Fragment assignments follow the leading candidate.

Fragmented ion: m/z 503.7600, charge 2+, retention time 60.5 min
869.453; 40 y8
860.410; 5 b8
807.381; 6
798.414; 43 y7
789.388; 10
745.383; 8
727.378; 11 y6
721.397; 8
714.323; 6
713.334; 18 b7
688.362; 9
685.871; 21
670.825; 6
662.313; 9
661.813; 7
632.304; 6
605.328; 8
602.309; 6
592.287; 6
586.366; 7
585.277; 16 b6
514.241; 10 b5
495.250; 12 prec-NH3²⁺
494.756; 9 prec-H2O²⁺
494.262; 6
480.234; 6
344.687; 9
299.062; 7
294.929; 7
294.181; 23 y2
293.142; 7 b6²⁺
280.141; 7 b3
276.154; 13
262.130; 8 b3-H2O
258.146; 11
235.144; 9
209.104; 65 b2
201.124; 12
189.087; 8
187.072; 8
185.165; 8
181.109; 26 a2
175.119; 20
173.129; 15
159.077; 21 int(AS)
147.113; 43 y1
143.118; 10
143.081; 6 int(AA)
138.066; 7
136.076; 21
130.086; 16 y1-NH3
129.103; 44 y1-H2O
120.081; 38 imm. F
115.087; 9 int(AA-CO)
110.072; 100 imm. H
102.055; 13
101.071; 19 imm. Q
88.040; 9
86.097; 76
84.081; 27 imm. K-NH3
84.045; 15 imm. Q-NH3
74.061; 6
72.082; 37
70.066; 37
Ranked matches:
#1 HAASFAQFK (0.99)
Chemical formula: C47H67N13O12; Intensity explained: 57%; Bond coverage: 7 of 8; Source protein: Clathrin heavy chain 1 (CLTC, Q00610); Location: 197-205; Neutral mass: 1005.505 Da

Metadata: Biological source: Homo sapiens. Sample details: material: glioblastoma cell line cells. Note that fragmentation was by HCD.